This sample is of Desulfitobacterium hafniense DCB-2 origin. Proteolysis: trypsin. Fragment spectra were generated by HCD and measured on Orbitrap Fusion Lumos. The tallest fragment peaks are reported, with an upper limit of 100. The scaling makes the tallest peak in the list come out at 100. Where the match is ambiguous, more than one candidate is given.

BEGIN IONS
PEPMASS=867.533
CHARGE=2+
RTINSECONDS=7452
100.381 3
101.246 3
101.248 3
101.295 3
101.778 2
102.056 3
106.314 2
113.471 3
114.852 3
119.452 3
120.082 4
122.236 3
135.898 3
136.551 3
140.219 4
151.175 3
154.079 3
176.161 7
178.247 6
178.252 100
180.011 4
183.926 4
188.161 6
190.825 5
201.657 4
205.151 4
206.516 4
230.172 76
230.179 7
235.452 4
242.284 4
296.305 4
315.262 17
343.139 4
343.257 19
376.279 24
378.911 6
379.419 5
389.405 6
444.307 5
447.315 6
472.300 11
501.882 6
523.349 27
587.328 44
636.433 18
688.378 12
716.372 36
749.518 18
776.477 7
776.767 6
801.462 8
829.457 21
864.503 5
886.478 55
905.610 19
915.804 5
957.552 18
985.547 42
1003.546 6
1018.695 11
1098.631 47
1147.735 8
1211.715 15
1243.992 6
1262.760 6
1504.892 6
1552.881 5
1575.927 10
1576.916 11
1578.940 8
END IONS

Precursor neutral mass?
Using (m/z − 1.00728) × 2, the mass is 1733.051 Da.

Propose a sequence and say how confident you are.
  [TMT6plex]-LEDELGVLLFK[TMT6plex] (prob. 99%)

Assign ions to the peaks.
ion	m/z
Imm-E	102.056
Imm-F	120.082
tag ion	230.172
a1	315.262
b1	343.257
y1	376.279
a2	444.307
b2	472.300
y2	523.349
b3	587.328
y3	636.433
a4	688.378
b4	716.372
y4	749.518
a5	801.462
b5	829.457
b6	886.478
y6	905.610
a7	957.552
b7	985.547
y7	1018.695
b8	1098.631
y8	1147.735
b9	1211.715
y9	1262.760

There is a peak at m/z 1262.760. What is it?
m/z 1262.760 is y9: the last 9 residues (DELGVLLFK), charge 1+.

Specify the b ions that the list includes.
b1, b2, b3, b4, b5, b6, b7, b8 and b9.

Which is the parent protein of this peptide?
Transcriptional regulator, LysR family (Dhaf_4866, B8G0C5), residues 39 to 49.

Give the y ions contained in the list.
y1, y2, y3, y4, y6, y7, y8 and y9.